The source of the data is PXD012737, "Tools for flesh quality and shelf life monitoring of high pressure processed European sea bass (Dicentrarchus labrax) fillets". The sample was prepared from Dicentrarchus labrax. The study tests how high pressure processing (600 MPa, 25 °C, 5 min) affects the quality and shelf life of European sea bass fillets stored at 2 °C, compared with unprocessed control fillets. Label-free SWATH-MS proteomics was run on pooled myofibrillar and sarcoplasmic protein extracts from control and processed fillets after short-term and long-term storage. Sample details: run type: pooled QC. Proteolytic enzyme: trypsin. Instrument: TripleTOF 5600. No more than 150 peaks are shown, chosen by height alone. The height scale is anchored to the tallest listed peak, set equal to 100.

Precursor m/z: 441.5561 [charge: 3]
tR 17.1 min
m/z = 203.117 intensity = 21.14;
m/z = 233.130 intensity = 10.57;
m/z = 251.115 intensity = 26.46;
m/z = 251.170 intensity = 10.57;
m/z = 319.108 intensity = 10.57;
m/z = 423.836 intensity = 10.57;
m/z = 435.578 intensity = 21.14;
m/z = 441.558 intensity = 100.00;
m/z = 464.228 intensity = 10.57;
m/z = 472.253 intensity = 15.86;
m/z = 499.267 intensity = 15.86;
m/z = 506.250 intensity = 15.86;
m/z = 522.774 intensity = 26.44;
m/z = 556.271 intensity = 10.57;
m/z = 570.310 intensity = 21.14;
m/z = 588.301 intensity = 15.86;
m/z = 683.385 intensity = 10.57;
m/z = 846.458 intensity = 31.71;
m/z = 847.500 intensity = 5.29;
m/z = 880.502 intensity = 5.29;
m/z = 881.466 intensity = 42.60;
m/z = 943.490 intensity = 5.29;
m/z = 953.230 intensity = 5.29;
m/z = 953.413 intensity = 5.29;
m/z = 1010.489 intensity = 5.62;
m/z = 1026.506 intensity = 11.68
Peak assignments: 499.27: y4 | 570.31: y5 | 683.39: y6 | 846.46: y7 | 943.49: y8 | 472.25: y8++ | 522.77: y9++ | 588.30: y10++ | 441.56: prec+++
Call: FMTPYLAHSQK
Assignment confidence: 99%
Modifications: none
Bond coverage: 7 of 10
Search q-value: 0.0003
From protein: Nebulin (NEB, A0A8C4F3W3)
Neutral mass: 1321.646 Da
Order taken from the database: H8-K11